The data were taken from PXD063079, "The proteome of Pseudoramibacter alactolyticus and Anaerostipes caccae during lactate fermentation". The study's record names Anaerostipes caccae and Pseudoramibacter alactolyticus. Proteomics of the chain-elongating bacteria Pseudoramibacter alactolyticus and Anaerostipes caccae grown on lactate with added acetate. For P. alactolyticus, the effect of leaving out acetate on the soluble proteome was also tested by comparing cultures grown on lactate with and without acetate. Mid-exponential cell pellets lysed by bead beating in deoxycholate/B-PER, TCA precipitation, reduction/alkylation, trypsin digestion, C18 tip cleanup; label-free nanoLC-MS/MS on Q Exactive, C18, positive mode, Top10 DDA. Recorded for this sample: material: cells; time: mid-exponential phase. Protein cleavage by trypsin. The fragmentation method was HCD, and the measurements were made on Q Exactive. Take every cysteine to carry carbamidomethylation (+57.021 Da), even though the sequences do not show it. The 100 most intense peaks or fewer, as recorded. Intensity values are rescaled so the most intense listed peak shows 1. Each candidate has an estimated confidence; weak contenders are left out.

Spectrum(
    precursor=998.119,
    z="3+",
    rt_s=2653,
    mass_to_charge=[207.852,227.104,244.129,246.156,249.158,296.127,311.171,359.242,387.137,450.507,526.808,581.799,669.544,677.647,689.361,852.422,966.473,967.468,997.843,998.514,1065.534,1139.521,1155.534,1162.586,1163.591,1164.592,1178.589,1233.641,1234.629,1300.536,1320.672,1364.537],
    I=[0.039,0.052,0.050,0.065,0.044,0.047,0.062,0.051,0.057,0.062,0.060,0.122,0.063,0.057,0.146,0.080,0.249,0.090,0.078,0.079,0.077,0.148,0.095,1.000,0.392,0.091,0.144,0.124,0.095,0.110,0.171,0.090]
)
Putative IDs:
1) KLYDYLNDNPECM[Oxidation]SAPVNYTNDIAR [0.90]
Mods: oxidation on M13 | Elemental formula: C128H194N34O45S2 | Calculated monoisotopic mass: 2991.3379 Da | Backbone bonds with an ion: 11 of 24 | Source protein: Butyryl-CoA:acetate CoA-transferase (ANACAC_01149, B0MC58) | Order not shown by the fragments: K1-Y5, L6-N9, P10-M13, T20-D22, A24-R25
Marked peaks:
227.104	internal PE
246.156	y2
311.171	internal PVN
359.242	y3
387.137	internal PEC
581.799	y10^2
689.361	y6
852.422	y7
966.473	y8
967.468	y8+i
1065.534	y9
1139.521	b9
1155.534	y20^2
1162.586	y10
1163.591	y10+i
1164.592	y10+2i
1233.641	y11
1320.672	y12